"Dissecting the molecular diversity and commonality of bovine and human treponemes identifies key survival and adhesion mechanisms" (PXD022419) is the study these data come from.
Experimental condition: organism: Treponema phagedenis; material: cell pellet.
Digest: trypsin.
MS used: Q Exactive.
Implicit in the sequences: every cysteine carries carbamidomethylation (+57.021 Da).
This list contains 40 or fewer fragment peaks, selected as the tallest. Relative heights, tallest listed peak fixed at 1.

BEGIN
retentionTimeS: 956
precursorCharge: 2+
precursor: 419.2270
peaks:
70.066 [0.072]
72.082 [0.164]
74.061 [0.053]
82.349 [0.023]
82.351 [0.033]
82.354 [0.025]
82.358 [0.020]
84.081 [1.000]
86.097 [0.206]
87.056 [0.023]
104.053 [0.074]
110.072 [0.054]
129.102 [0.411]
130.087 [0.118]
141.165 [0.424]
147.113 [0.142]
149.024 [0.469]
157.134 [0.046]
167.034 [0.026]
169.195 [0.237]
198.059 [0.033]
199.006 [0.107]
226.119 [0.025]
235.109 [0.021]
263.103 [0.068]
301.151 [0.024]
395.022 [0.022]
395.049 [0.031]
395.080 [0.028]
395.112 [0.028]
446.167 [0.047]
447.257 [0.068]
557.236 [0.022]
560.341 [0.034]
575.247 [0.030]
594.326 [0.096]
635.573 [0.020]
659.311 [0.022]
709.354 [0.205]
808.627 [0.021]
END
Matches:
  KDFSNVK - 0.99
Elemental formula: C37H60N10O12
Mass error: +0.3 ppm
Matched intensity: 50%
Bonds covered: 4 of 6
Measured neutral mass: 836.439 Da
Peak identities: 147.11 is y1 | 447.26 is y4 | 594.33 is y5 | 709.35 is y6 | 129.10 is y1-H2O | 130.09 is y1-NH3 | 226.12 is b2-H2O | 575.25 is b5-NH3 | 72.08 is V immonium | 84.08 is K-NH3 immonium | 87.06 is N immonium